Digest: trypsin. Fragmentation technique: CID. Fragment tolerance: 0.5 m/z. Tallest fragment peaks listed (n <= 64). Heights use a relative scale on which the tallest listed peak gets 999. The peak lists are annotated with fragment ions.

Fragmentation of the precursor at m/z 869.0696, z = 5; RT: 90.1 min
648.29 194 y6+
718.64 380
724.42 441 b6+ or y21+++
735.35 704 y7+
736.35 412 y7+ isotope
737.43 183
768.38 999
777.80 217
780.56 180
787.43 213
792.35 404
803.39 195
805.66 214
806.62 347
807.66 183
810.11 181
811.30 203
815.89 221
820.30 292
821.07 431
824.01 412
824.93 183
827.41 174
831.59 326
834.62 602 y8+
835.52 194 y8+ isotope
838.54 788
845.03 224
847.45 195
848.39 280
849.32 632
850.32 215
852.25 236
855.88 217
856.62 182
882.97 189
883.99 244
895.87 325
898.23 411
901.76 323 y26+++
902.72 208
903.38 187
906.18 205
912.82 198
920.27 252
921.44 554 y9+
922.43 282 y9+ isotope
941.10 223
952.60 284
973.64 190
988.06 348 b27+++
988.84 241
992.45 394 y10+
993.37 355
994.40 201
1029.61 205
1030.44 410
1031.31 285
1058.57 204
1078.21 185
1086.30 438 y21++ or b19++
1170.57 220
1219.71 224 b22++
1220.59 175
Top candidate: LLSHC(+57.02)LLVTLASH(+57.02)HPADFTPAVHASLDKFLASVSTVLTSK
Confidence in the match: 10%
Runners-up: LLSHC(+57.02)LLVTLASHH(+57.02)PADFTPAVHASLDKFLASVSTVLTSK, probability 10%; (+57.02)-LLSHC(+57.02)LLVTLASHHPADFTPAVHASLDKFLASVSTVLTSK, probability 5%
These differ only in where the modification sits.